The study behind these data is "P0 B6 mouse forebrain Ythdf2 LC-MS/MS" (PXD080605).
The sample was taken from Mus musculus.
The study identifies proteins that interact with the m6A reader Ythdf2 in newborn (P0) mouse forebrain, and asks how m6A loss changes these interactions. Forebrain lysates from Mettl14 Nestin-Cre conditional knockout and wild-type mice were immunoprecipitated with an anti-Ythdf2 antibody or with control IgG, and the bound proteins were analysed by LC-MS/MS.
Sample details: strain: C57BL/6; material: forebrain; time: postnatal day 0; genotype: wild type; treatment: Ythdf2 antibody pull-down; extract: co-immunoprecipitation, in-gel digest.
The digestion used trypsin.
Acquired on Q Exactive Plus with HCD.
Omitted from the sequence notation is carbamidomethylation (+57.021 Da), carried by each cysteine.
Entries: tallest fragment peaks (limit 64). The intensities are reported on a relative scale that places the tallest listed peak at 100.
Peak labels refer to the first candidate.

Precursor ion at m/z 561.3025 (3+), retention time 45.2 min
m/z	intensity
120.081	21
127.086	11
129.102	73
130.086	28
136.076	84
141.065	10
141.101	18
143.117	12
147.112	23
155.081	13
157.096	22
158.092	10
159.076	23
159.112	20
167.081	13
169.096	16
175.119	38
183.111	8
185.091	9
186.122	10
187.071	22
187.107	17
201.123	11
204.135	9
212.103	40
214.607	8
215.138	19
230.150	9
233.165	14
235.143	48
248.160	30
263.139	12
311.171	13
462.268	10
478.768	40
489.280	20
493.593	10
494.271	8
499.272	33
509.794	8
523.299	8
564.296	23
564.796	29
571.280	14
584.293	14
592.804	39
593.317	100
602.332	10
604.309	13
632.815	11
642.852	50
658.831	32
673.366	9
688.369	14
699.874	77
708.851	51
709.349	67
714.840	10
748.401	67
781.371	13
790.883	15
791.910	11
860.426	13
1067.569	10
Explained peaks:
175.12,y1
489.28,y5
604.31,y6
478.77,y9^2
593.32,y11^2
642.85,y12^2
699.87,y13^2
748.40,y14^2
499.27,y14^3
791.91,y15^2
187.11,b2
158.09,y1-NH3
1067.57,y10-NH3
169.10,b2-H2O
709.35,b7-NH3
673.37,b13-H2O^2
159.11,a2
311.17,internal PNV
Suggested sequence: VSPNVTQPVRDLGSGR
P(correct): 99%
Mass error: -3.0 ppm
Intensity explained: 40%
Protein match: Polynucleotide 5'-hydroxyl-kinase NOL9 (Nol9, Q3TZX8)
Precursor neutral mass: 1680.886 Da